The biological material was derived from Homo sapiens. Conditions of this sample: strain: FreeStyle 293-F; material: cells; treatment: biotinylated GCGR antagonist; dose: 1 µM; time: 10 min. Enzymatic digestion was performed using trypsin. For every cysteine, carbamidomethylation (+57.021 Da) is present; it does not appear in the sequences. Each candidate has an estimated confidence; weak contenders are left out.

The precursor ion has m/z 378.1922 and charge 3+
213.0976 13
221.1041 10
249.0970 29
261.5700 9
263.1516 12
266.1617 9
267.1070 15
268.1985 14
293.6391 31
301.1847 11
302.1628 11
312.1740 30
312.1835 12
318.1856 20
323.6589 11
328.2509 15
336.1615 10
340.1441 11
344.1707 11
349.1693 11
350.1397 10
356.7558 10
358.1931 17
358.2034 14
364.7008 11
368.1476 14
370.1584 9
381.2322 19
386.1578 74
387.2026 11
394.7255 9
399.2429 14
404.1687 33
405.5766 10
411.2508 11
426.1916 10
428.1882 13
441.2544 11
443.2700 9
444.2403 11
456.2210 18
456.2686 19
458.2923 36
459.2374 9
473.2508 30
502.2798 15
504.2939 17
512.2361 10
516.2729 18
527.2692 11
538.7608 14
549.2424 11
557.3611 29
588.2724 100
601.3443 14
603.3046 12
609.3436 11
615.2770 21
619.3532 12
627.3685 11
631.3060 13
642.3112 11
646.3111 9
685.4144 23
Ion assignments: 312.1835 y2, 516.2729 y4, 603.3046 y5, 473.2508 b4, 293.6391 y5-NH3 2+, 642.3112 y6-H2O, 456.2210 b4-NH3
Putative peptide: QRTSGSGFHR
Match confidence: strong, 90%
PTMs: none | Formula: C46H73N19O15 | Explained intensity: 12% | Backbone bonds with an ion: 4 of 9 | From protein: Pre-mRNA-splicing regulator WTAP (WTAP, Q15007) | Species: Homo sapiens | Neutral mass: 1131.555 Da | Stretches of unproven order: Q1-S4, G7-F8, H9-R10